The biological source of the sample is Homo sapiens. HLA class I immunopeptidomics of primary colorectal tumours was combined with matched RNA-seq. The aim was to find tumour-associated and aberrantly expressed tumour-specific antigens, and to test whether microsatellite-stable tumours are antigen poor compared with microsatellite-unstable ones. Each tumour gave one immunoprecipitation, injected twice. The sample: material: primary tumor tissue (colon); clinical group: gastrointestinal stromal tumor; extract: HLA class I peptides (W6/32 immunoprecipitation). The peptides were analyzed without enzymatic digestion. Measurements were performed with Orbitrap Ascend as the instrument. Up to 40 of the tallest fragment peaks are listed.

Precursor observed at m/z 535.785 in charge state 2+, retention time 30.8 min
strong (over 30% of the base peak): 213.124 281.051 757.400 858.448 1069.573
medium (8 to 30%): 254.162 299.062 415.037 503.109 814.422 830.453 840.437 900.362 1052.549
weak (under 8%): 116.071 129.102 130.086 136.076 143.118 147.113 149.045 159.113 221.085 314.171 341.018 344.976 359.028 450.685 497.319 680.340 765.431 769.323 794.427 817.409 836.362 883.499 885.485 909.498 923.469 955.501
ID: RPPPPPDTPP
Match confidence: 90%
Other contenders: none
PTMs: none | Formula: C49H75N13O14 | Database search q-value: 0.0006 | From protein: Krueppel-like factor 2 (KLF2, Q9Y5W3) | Protein positions: 166-175 | Species: Homo sapiens | Residues whose order the peaks leave open: R1-P2, P3-D7
Annotation: 858.448 [b8+], 213.124 [y2+], 757.400 [b7+], 840.437 [b8-H2O+], 254.162 [b2+], 830.453 [a8+], 955.501 [b9+], 116.071 [y1+], 817.409 [y8+], 314.171 [y3+]